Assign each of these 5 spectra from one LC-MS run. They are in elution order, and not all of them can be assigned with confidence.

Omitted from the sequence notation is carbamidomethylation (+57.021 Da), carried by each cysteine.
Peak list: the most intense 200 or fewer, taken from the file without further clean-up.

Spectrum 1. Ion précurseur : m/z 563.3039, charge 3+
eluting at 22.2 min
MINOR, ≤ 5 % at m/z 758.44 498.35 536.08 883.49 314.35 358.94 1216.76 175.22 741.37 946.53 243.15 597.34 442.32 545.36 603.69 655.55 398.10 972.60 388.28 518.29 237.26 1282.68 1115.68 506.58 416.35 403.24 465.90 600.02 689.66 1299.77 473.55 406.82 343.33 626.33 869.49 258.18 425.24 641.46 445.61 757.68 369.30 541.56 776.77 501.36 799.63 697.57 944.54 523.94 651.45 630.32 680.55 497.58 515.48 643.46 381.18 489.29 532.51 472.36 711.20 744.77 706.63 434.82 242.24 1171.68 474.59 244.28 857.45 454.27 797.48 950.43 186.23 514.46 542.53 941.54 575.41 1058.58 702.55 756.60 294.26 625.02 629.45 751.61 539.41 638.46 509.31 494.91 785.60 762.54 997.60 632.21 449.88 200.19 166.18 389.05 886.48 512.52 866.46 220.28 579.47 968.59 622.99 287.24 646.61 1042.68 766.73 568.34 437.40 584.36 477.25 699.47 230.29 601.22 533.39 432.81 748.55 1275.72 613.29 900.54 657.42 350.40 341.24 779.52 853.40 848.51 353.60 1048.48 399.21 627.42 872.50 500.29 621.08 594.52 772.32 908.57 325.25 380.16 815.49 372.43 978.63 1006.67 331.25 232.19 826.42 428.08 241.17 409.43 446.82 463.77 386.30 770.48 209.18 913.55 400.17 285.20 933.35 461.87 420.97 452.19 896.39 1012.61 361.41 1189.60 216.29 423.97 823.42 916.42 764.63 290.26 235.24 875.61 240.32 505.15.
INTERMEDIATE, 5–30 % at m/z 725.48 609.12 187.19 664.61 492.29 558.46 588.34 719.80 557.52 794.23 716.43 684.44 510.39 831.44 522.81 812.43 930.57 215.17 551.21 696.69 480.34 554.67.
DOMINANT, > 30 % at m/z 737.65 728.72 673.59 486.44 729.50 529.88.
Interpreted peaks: none
Peptide: unknown
Neutral mass: 1686.890 Da

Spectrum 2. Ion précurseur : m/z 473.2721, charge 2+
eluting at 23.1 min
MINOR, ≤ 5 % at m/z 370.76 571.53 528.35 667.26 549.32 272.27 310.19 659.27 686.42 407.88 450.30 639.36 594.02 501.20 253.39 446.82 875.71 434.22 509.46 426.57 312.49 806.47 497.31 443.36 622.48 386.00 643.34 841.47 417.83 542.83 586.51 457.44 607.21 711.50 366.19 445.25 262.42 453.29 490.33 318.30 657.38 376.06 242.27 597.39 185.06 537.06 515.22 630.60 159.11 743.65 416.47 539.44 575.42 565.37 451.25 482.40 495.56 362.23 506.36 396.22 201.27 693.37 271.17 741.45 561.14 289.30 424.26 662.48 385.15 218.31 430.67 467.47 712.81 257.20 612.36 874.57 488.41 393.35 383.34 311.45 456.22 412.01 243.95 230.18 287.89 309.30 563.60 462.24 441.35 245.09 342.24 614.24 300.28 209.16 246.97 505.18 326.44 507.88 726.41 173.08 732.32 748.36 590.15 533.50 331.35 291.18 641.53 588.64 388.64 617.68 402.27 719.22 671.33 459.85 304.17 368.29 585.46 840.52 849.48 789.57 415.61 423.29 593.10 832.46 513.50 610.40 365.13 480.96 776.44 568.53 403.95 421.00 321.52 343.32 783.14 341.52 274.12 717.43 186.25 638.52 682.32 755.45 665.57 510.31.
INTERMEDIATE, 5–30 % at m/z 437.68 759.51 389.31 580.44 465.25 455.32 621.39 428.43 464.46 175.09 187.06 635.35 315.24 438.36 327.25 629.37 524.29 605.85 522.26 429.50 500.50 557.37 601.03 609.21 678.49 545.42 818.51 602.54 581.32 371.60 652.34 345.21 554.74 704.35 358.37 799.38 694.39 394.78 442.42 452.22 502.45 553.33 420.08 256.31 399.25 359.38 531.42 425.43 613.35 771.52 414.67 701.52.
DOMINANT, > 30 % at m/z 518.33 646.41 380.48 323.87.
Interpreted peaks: y1 175.09, y3 389.31, y4 518.33, y5 646.41, y5^2 323.87, y6 759.51, y6^2 380.48, y7 874.57, b2 187.06, b3 300.28, b4 428.43, b5 557.37, b7 771.52, y5-17 629.37, a2 159.11, prec-18^2 464.46, prec-17^2 465.25
Peptide: ADIKETLR
Chance of being right: 90%
Mods: none | Formula: C40H72N12O14 | Precursor mass error: +0.6 ppm | Bonds covered: 6 of 7 | Neutral mass: 944.530 Da

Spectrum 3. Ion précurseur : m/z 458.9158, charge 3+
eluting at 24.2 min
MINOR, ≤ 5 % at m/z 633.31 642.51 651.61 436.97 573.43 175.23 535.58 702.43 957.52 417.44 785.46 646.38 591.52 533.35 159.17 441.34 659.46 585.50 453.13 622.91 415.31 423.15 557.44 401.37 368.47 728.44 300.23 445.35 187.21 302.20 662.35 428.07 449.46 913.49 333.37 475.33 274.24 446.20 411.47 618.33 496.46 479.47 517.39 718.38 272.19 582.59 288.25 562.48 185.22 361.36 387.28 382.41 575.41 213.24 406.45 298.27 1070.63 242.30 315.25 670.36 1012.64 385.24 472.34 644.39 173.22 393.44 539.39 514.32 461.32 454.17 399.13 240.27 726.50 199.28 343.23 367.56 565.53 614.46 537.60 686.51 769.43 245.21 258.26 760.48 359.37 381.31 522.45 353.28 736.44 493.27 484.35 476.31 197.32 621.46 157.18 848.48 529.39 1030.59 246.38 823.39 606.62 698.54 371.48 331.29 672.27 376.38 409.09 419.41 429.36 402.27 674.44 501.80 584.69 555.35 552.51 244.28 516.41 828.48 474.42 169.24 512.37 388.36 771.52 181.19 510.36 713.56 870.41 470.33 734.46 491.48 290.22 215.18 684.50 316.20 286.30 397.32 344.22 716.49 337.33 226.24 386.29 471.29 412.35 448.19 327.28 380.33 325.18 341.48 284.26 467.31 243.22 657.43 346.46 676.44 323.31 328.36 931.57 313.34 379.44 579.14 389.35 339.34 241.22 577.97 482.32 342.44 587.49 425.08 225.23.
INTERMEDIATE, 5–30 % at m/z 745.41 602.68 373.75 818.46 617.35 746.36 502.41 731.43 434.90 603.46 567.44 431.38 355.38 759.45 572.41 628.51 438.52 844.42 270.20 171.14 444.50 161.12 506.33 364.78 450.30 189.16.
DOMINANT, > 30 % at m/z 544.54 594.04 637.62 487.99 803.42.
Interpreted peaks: none
Peptide: none found
Neutral mass: 1373.726 Da

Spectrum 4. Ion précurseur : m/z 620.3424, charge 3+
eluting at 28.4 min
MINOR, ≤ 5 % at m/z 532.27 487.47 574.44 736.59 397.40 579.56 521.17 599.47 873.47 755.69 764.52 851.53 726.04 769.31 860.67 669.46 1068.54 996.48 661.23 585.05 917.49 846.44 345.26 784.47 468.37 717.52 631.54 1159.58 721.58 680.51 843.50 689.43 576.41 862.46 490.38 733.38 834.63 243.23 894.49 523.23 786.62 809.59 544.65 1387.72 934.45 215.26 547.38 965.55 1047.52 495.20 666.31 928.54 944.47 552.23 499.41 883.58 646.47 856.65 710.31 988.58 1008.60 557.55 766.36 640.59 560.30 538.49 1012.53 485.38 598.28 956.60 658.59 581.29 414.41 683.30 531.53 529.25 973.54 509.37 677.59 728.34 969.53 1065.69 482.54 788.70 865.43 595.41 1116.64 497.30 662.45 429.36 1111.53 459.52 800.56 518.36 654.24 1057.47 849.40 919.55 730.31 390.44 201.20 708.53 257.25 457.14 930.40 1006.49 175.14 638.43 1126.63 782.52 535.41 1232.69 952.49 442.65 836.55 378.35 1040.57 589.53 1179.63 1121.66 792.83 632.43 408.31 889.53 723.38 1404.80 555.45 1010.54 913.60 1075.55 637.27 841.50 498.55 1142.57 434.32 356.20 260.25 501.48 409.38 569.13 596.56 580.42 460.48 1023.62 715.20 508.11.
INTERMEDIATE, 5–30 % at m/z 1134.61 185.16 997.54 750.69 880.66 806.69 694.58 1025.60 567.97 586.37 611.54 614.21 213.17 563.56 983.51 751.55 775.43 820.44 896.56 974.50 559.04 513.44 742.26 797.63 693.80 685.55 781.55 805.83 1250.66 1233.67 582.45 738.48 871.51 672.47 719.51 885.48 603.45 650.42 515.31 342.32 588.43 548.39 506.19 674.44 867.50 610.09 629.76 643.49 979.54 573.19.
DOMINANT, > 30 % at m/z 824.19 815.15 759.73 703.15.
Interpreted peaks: none
Peptide: unidentified
Neutral mass: 1858.005 Da

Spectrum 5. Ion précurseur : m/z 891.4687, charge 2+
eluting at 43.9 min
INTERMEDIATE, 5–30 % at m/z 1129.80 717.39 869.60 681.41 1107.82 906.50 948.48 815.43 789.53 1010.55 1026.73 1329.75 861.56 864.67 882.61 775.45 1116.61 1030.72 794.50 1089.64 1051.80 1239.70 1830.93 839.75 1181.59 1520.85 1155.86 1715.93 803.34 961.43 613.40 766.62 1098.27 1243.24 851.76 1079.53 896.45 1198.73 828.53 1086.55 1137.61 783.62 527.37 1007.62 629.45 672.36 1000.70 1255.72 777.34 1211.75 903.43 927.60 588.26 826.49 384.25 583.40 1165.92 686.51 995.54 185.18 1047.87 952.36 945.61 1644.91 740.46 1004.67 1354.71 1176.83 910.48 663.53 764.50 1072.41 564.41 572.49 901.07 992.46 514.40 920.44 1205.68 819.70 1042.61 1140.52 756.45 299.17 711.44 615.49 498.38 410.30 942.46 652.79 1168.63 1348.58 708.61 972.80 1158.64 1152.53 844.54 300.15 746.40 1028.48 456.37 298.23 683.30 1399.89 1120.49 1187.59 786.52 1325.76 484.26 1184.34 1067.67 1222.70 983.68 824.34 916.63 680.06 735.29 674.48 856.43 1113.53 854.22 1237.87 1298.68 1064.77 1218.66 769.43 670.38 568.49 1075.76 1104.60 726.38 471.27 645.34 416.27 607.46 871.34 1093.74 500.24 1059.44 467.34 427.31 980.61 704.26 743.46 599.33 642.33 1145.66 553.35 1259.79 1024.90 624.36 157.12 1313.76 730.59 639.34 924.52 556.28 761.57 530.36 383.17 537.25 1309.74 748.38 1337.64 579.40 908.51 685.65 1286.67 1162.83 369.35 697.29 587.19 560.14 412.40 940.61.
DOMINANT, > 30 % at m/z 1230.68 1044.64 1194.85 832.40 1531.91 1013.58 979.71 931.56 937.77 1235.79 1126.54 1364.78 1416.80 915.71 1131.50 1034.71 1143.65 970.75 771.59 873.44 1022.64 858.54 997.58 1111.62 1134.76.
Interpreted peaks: none
Peptide: not identified
Neutral mass: 1780.923 Da

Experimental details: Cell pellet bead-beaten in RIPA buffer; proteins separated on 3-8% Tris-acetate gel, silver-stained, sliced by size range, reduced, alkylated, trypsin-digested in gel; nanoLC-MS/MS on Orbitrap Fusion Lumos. Conditions of this sample: run type: fraction series; organism: Candidatus Nanohaloarchaeum antarcticus with Halorubrum lacusprofundi (enrichment co-culture); material: cells (whole cell protein extract); extract: SDS-PAGE gel slice, in-gel trypsin digest; fraction: gel slice below 52 kDa. Proteins were subjected to digestion with trypsin. Note that the instrument was Orbitrap Fusion Lumos. The fragment scans are low resolution (about ±0.5 m/z).